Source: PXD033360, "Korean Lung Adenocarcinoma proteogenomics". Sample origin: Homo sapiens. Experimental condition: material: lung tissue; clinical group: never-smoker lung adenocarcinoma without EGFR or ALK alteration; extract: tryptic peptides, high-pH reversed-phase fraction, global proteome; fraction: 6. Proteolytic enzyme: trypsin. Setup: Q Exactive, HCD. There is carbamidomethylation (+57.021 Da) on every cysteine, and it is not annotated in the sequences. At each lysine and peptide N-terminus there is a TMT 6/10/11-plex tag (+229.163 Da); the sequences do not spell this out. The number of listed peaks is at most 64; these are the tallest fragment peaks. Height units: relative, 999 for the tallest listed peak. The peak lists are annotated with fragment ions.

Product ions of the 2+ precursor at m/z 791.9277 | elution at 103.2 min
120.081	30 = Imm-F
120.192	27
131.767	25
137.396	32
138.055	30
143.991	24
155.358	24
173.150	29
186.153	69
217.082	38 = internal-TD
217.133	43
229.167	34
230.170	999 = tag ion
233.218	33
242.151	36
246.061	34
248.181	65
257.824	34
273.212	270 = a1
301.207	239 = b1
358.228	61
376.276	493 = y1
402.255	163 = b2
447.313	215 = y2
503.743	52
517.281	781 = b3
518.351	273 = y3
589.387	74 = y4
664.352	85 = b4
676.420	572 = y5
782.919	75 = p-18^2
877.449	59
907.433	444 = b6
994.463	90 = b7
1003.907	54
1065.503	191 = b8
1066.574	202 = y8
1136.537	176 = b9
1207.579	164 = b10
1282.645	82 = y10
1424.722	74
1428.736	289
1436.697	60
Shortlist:
* ATDFQDSAAAK	99%
Modifications: only the fixed ones
Molecular formula: C63[13C]8H113N15[15N]2O23
Calculated monoisotopic mass: 1581.8404 Da
Mass error: +0.3 ppm
Explained intensity: 83%
Cleavages seen: 9 of 10
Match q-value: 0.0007
Protein match: Alpha-1-antichymotrypsin (SERPINA3, P01011)
Position in protein: 167-177
Species: Homo sapiens